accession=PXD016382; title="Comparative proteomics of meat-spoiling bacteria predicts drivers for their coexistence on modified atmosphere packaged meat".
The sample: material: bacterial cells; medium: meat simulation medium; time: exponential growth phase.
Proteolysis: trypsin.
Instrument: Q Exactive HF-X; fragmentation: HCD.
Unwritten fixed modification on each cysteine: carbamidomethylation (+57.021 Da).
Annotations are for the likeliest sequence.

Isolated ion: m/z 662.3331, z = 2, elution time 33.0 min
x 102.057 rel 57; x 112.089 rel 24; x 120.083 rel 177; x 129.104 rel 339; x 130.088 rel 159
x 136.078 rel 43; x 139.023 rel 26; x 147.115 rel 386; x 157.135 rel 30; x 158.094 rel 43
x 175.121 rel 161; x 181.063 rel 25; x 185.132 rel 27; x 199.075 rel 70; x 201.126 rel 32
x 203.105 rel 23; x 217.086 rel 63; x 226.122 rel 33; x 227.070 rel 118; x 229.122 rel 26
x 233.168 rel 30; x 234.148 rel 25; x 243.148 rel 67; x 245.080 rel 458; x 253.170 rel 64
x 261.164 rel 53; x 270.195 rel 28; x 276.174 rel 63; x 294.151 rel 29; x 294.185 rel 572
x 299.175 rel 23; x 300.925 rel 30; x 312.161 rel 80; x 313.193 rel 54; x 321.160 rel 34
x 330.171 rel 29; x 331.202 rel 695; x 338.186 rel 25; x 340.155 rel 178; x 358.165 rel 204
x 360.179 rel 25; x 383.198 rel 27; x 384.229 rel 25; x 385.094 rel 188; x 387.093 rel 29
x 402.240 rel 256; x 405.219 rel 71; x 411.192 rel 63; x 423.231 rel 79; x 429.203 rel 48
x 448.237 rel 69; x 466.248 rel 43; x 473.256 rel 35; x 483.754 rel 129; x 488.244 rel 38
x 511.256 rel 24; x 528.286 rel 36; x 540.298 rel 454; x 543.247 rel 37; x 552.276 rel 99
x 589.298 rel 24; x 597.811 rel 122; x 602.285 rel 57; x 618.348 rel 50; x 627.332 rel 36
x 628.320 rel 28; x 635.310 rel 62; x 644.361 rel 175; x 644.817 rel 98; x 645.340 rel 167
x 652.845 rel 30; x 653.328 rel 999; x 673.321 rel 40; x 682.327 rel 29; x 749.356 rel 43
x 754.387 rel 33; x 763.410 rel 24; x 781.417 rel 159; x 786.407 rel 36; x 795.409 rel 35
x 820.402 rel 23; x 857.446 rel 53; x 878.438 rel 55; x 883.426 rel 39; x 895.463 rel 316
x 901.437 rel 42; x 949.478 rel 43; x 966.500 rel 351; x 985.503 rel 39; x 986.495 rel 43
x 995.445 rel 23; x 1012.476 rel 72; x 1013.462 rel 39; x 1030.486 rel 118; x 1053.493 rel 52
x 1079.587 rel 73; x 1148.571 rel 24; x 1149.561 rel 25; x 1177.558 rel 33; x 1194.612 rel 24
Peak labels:
- y1 +K, 147.115
- y2 +F, 294.185
- y3 +E, 423.231
- y4 +E, 552.276
- y6 +KT, 781.417
- y7 +N, 895.463
- y7^2+, 448.237
- y8 +A, 966.500
- y8^2+, 483.754
- y9 +L, 1079.587
- y9^2+, 540.298
- y10 +D, 1194.612
- y10^2+, 597.811
- b2 +ED, 245.080
- b3 +L, 358.165
- b4 +A, 429.203
- b5 +N, 543.247
- b8 +KTE, 901.437
- b9 +E, 1030.486
- b10 +F, 1177.558
- y1-18, 129.104
- y1-17, 130.088
- y2-18, 276.174
- y3-18, 405.219
- y5-18, 635.310
- y6-18, 763.410
- y7-17, 878.438
- y8-17, 949.478
- y10-17^2+, 589.298
- b2-18, 227.070
- b3-18, 340.155
- b4-18, 411.192
- b7-18, 754.387
- b8-18, 883.426
- b9-18, 1012.476
- b9-17, 1013.462
- a1, 102.057
- a2, 217.086
- a3, 330.171
- a10, 1149.561
- parent-18^2+, 653.328
- int. LA-28, 157.135
- int. LA, 185.132
- int. DL-28, 201.126
- int. DL, 229.122
- int. NK, 243.148
- int. LAN, 299.175
- int. KTEE, 488.244
- F immonium, 120.083
Putative IDs:
#1 EDLANKTEEFK	high, 99%
Molecular formula: C57H90N14O22 | Calculated mass: 1322.6354 Da | Intensity explained: 67% | Backbone bonds with an ion: 9 of 10 | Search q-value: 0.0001 | From protein: YtxH domain-containing protein (RAK27_06805, A0AAW9K207) | Species: Carnobacterium maltaromaticum
Apparently also in the isolation window: LREEISEQYR, 2+, precursor 661.85. Ions: y1 175.121, b2 270.195, y2 338.186, y3 466.248, b4 528.286, y5 682.327, y6 795.409, b7 857.446, b8 985.503, y8 1053.493, b9 1148.571